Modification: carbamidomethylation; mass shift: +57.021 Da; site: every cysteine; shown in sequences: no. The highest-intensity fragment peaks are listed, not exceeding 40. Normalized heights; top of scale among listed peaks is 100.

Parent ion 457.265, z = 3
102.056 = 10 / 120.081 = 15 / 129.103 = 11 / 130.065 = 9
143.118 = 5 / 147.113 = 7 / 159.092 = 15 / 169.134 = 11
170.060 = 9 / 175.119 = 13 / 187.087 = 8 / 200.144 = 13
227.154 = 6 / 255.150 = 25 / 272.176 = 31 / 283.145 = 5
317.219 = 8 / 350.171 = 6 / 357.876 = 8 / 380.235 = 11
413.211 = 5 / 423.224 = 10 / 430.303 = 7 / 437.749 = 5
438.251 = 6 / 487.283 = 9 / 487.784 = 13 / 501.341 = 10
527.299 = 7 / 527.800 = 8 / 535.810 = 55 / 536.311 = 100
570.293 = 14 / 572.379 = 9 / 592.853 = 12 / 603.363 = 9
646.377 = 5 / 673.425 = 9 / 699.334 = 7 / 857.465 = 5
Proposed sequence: WLPVDRPIAFR - secure
Molecular formula: C66H100N18O14; Intensity explained: 35%; Measured neutral mass: 1368.773 Da
What each peak is:
immonium F: 120.08
immonium W: 159.09
y1: 175.12
a2: 272.18
y6²⁺: 380.24
y7²⁺: 437.75
y8²⁺: 487.28
y9-NH3²⁺: 527.30
y9-NH3²⁺+i: 527.80
y9²⁺: 535.81
y5: 603.36
y7-NH3: 857.47

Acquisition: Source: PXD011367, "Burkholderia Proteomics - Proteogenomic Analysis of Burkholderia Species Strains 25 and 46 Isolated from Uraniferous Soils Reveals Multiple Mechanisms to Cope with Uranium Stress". Source organism: Burkholderia sp. H5.7(2011). Sample details: strain: SRS-46; genome: SAMN08567954; material: cells; treatment: untreated (no uranium); dose: 0 µM uranium; time: 1 day; medium: 4 M medium with 0.04% yeast extract. Digestion enzyme: trypsin. The experiment used Q Exactive as its mass spectrometer.